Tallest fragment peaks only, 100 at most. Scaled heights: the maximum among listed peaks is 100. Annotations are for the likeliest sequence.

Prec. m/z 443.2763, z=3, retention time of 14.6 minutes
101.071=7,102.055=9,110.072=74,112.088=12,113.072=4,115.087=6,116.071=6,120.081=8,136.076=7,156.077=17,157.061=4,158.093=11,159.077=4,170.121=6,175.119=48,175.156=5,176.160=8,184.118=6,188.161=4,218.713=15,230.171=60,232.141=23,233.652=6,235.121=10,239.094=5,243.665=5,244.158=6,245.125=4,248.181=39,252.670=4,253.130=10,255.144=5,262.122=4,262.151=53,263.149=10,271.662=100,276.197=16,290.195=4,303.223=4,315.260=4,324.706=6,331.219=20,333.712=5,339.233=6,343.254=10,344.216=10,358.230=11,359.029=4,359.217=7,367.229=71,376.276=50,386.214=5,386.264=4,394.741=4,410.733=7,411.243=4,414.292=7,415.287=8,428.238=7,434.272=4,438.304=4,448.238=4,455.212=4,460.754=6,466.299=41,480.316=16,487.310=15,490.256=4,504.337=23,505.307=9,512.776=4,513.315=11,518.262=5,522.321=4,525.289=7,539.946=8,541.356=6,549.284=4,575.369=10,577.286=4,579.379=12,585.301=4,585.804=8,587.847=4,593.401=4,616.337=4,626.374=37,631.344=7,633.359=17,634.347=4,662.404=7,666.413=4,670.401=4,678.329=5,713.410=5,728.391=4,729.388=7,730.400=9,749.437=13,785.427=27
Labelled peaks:
imm(Q)	101.071
imm(H)	110.072
b1^2	184.118
tag ion	230.171
b2^2	233.652
y2-17^2	244.158
y2^2	252.670
b3^2	290.195
b4-18^2	324.706
b4^2	333.712
a1	339.233
b1	367.229
y1	376.276
a2	438.304
b2	466.299
y2-17	487.310
y2	504.337
y3	575.369
b3	579.379
y4	662.404
b4	666.413
y5	749.437
Peptide candidates:
#1 (tmt)-HVISSAQK(tmt): firm, 99%
Modifications: a TMT 6/10/11-plex tag on the N-terminus and a TMT 6/10/11-plex tag on K8 | Error: +3.4 ppm | Bonds covered: 7 of 7 | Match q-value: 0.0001 | Precursor neutral mass: 1326.807 Da

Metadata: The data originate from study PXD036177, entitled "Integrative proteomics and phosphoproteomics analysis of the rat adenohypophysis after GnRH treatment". The sample derives from Rattus norvegicus. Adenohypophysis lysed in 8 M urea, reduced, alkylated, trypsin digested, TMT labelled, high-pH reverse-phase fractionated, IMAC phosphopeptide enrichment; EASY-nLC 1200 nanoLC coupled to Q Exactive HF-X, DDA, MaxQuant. The proteins had been digested by trypsin. Fragment ions were generated by HCD.